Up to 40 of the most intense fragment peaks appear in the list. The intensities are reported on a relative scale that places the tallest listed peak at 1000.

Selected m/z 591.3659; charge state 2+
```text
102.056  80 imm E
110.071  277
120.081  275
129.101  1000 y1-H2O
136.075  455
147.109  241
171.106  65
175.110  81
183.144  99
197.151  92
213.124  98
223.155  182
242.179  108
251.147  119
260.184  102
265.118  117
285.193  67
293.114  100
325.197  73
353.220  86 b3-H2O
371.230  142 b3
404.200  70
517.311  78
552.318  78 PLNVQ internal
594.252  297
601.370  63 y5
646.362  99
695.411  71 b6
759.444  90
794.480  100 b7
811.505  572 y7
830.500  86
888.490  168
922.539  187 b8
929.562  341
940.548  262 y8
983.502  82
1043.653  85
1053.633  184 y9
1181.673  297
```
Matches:
#1 KLEPLNVQLK, probability 99%
Modified residues: none | Monoisotopic mass: 1180.7180 Da | Explained intensity: 40% | Backbone bonds with an ion: 7 of 9 | Measured neutral mass: 1180.717 Da | Order not fixed by the main ion series: P4-L5, L9-K10

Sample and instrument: Protease for the digest: trypsin.